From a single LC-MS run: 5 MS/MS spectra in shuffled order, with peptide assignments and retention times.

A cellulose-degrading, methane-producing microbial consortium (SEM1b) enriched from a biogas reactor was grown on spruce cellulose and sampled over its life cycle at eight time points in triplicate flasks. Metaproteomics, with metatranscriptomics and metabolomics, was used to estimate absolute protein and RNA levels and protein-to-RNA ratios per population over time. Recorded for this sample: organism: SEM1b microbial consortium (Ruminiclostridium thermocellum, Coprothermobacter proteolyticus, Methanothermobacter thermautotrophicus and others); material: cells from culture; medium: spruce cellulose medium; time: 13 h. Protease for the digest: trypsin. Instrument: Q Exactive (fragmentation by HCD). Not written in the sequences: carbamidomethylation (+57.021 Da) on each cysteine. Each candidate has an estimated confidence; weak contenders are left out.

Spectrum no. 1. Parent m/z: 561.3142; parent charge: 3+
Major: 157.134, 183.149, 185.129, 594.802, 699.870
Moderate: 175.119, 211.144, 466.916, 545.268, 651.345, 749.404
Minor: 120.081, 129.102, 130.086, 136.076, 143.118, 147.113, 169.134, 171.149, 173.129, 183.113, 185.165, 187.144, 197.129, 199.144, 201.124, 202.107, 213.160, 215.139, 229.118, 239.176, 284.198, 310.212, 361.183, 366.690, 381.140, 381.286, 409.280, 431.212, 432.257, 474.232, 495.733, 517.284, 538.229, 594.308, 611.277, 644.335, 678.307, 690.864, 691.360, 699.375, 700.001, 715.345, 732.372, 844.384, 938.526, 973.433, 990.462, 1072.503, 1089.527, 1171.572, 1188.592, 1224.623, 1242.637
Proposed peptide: ALVPIVVEQ(+0.98)TNRGER (confident)
Peak identities: 699.870 -> y12++ | 594.802 -> y10++ | 185.129 -> b2 | 157.134 -> a2 | 183.149 -> internal PI-CO | 651.345 -> y11++ | 211.144 -> internal PI | 545.268 -> y9++ | 466.916 -> y12+++ | 749.404 -> y13++ | 175.119 -> y1 | 310.212 -> internal LVP | 691.360 -> y12-NH3++ | 1072.503 -> y9-NH3 | 1171.572 -> y10-NH3 | 973.433 -> y8-NH3 | 431.212 -> y7++ | 495.733 -> y8++ | 284.198 -> b3 | 185.165 -> internal LV-CO | 171.149 -> internal VV-CO | 690.864 -> y12-H2O++ | 361.183 -> y3 | 201.124 -> internal VE-CO | 213.160 -> internal LV | 844.384 -> y7-NH3 | 197.129 -> internal VP | 990.462 -> y8 | 229.118 -> internal VE | 409.280 -> internal VPIV | 169.134 -> internal VP-CO | 366.690 -> y6++ | 1089.527 -> y9 | 517.284 -> y4 | 715.345 -> y6-NH3 | 199.144 -> internal VV | 732.372 -> y6 | 1188.592 -> y10
Elution time: 21.9 minutes

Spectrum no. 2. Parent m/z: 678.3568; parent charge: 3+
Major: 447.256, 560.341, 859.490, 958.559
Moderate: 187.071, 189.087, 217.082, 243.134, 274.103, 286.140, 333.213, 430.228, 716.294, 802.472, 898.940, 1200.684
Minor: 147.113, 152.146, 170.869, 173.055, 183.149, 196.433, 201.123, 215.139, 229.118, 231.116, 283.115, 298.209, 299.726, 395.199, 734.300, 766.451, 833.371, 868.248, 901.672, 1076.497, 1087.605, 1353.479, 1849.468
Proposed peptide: SQ(+0.98)GVETMVLEVGELLNSVK (confident)
Peak identities: 859.490 -> y8 | 447.256 -> y4 | 958.559 -> y9 | 560.341 -> y5 | 243.134 -> internal LE | 1200.684 -> y11 | 217.082 -> b2 | 189.087 -> a2 | 716.294 -> b7-H2O | 333.213 -> y3 | 274.103 -> b3 | 802.472 -> y7 | 187.071 -> internal Q(+0.98)G | 430.228 -> y4-NH3 | 286.140 -> internal Q(+0.98)GV | 833.371 -> b8 | 1087.605 -> y10 | 215.139 -> internal LE-CO | 734.300 -> b7 | 147.113 -> y1 | 229.118 -> internal VE | 231.116 -> internal MV | 201.123 -> internal VE-CO
Elution time: 71.5 minutes

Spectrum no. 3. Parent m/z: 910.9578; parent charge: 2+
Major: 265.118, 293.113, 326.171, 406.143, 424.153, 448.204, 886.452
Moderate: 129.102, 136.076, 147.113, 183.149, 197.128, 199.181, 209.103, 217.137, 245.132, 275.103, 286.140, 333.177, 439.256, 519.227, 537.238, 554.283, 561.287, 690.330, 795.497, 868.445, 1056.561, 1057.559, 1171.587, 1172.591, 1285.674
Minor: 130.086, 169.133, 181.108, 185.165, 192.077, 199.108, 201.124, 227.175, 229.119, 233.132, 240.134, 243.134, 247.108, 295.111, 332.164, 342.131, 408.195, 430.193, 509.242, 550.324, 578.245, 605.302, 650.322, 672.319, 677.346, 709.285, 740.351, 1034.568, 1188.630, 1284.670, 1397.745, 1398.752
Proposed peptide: EYMLIDGIPVEIN(+0.98)GEK (confident)
Peak identities: 886.452 -> y8 | 293.113 -> b2 | 448.204 -> y4 | 424.153 -> b3 | 265.118 -> a2 | 406.143 -> b3-H2O | 326.171 -> internal PVE | 1172.591 -> y11 M+1 | 1171.587 -> y11 | 561.287 -> y5 | 136.076 -> immonium Y | 333.177 -> y3 | 129.102 -> y1-H2O | 1057.559 -> y10 M+1 | 1056.561 -> y10 | 197.128 -> internal PV | 439.256 -> internal IPVE | 245.132 -> internal ML | 690.330 -> y6 | 217.137 -> internal ML-CO | 537.238 -> b4 | 286.140 -> internal IDG | 554.283 -> internal PVEIN(+0.98) | 147.113 -> y1 | 275.103 -> b2-H2O | 519.227 -> b4-H2O | 868.445 -> y8-H2O | 199.181 -> internal LI-CO | 169.133 -> internal PV-CO | 1284.670 -> y12 | 295.111 -> internal YM | 672.319 -> y6-H2O | 227.175 -> internal LI | 430.193 -> y4-H2O | 243.134 -> internal EI | 408.195 -> internal YML | 201.124 -> internal ID-CO | 229.119 -> internal ID | 130.086 -> y1-NH3 | 650.322 -> b5 | 509.242 -> a4 | 1397.745 -> y13
Elution time: 48.7 minutes

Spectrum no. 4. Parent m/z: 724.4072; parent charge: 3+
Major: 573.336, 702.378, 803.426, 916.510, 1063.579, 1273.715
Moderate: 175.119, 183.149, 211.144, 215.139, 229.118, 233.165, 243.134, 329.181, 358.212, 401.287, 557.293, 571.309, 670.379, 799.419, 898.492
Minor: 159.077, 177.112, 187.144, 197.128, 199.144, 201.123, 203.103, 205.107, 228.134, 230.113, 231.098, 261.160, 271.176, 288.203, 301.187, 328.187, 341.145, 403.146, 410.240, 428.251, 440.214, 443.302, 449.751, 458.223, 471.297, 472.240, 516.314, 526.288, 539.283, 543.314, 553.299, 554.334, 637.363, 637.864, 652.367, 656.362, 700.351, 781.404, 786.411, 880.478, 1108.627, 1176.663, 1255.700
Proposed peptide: LETGAVVQ(+0.98)VPLFITEGDIIR (confident)
Peak identities: 803.426 -> y7 | 573.336 -> y5 | 916.510 -> y8 | 702.378 -> y6 | 1063.579 -> y9 | 1273.715 -> y11 | 211.144 -> internal PL | 401.287 -> y3 | 183.149 -> internal PL-CO | 215.139 -> a2 | 358.212 -> internal PLF | 799.419 -> b8 | 243.134 -> b2 | 175.119 -> y1 | 571.309 -> b6 | 898.492 -> b9 | 329.181 -> internal TGAV | 229.118 -> internal VQ(+0.98) | 670.379 -> b7 | 233.165 -> internal LF-CO | 516.314 -> y4 | 1176.663 -> y10 | 230.113 -> internal TGA | 553.299 -> b6-H2O | 328.187 -> internal VVQ(+0.98) | 880.478 -> b9-H2O | 472.240 -> b5 | 197.128 -> internal VP | 231.098 -> internal ET | 203.103 -> internal ET-CO | 781.404 -> b8-H2O | 288.203 -> y2 | 228.134 -> internal GAV | 261.160 -> internal LF | 652.367 -> b7-H2O | 449.751 -> y8-H2O++ | 1255.700 -> b12 | 471.297 -> internal PLFI | 201.123 -> internal VQ(+0.98)-CO | 159.077 -> internal TG | 637.864 -> y11++ M+1 | 1108.627 -> b11 | 403.146 -> internal TEGD | 543.314 -> a6 | 271.176 -> y2-NH3 | 199.144 -> internal VV | 637.363 -> y11++
Elution time: 59.6 minutes

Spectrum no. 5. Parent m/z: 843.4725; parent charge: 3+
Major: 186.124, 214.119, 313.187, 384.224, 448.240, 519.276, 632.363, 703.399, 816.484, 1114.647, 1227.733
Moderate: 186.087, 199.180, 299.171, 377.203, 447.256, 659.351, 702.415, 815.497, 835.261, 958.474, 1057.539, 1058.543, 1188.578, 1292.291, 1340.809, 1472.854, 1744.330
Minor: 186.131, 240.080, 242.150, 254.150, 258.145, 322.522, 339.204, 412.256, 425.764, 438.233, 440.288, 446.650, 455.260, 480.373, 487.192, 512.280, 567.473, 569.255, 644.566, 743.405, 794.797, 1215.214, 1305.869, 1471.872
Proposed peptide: NVVAAGFGGQGVMLLGQILALAATQ(+0.98)K (confident)
Peak identities: 214.119 -> b2 | 186.124 -> a2 | 1114.647 -> y11 | 816.484 -> y8 | 313.187 -> b3 | 703.399 -> y7 | 519.276 -> y5 | 1227.733 -> y12 | 632.363 -> y6 | 448.240 -> y4 | 384.224 -> b4 | 186.087 -> internal GQ | 377.203 -> y3 | 299.171 -> internal LGQ | 1340.809 -> y13 | 1188.578 -> b13 | 1057.539 -> b12 | 659.351 -> b7 | 958.474 -> b11 | 1471.872 -> y14 | 412.256 -> internal LLGQ | 258.145 -> y2-H2O | 438.233 -> b5-NH3 | 512.280 -> b6 | 242.150 -> internal QI | 455.260 -> b5
Elution time: 75.8 minutes